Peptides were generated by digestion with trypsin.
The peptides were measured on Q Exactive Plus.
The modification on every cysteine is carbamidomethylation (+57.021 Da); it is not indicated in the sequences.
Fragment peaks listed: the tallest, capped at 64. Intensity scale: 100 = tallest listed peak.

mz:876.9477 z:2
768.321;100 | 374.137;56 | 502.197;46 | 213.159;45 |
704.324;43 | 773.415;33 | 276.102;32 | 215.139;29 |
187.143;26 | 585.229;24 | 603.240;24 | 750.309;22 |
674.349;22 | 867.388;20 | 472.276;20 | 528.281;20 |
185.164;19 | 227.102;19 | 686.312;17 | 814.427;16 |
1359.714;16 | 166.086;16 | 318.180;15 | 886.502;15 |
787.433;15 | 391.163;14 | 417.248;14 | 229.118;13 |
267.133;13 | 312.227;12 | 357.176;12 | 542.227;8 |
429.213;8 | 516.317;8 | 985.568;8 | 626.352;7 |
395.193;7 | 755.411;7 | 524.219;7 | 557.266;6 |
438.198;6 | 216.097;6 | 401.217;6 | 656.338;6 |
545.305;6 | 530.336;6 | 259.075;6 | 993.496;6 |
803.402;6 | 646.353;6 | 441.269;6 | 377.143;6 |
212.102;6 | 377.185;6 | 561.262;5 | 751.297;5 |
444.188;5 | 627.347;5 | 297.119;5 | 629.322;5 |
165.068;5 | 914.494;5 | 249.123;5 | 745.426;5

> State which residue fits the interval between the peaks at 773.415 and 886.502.
The spacing of 113.087 matches leucine or isoleucine (L/I), whose residue mass is 113.084.

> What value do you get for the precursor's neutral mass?
A neutral mass of 1751.881 Da follows from (m/z − 1.00728) × 2.

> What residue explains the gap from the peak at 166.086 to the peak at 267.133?
The residue mass of threonine (T) is 101.048, which matches the gap of 101.047.

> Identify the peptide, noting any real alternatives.
VLVEQGFIVPEM[Oxidation]QTF [0.99]

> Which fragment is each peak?
166.086 y1 | 185.164 a2 | 213.159 b2 | 249.123 y2-H2O | 267.133 y2 | 312.227 b3 | 318.180 internal GFI | 357.176 internal VEQ | 374.137 internal PEM[Oxidation] | 377.185 y3-H2O | 395.193 y3 | 417.248 internal GFIV | 441.269 b4 | 502.197 internal PEM[Oxidation]Q | 524.219 y4-H2O | 542.227 y4 | 603.240 internal PEM[Oxidation]QT | 626.352 b6 | 704.324 y6-CH4SO | 745.426 a7 | 750.309 y6-H2O | 751.297 y6-NH3 | 755.411 b7-H2O | 768.321 y6 | 773.415 b7 | 867.388 y7 | 886.502 b8 | 985.568 b9

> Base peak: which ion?
m/z 768.321 is labelled y6, which refers to the last 6 residues (PEMQTF), charge 1+.

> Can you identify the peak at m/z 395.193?
The ion y3 gives the peak at m/z 395.193; it corresponds to the last 3 residues (QTF), charge 1+.

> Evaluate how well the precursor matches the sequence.
Calc. m/z 876.9475, error +0.2 ppm.